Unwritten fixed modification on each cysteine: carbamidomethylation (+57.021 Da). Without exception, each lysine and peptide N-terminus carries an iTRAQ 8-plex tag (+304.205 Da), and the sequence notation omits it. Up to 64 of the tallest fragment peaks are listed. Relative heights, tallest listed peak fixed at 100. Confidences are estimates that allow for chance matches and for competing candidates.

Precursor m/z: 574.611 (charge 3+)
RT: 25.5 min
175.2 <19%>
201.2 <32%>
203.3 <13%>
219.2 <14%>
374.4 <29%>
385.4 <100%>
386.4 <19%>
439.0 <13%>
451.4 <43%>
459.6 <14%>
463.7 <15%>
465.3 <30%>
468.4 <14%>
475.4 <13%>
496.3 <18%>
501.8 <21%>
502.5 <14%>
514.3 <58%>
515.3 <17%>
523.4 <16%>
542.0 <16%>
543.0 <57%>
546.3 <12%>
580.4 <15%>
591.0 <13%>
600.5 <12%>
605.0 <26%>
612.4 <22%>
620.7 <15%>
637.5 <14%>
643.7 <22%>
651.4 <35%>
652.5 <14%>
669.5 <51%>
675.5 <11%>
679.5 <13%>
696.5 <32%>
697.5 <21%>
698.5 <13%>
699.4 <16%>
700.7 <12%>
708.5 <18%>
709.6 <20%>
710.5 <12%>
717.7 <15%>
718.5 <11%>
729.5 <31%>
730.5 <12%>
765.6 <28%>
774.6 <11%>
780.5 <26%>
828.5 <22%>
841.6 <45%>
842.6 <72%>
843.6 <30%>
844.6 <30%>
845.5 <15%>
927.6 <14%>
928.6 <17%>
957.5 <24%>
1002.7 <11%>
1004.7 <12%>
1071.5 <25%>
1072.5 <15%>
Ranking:
1. CFSEENHEPLR, 99%
Matched intensity: 36%
Bonds covered: 9 of 10
Matched peaks: 175.2 y1; 385.4 y3; 386.4 y3 iso1; 465.3 b1; 514.3 y4; 515.3 y4 iso1; 605.0 b7^2+; 612.4 b2; 651.4 y5; 652.5 y5 iso1; 669.5 b8^2+; 699.4 b3; 765.6 y6 or b10-H2O^2+; 774.6 b10^2+; 828.5 b4; 957.5 b5; 1071.5 b6; 1072.5 b6 iso1

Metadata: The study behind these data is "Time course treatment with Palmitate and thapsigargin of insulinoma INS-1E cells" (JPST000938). Material from Rattus rattus was analysed. Recorded for this sample: material: INS-1E insulinoma cells; strain: INS-1E. The protein sample was treated with trypsin for digestion. Recorded with CID fragmentation (instrument: LTQ Orbitrap Velos). The fragment scans are low resolution (about ±0.5 m/z).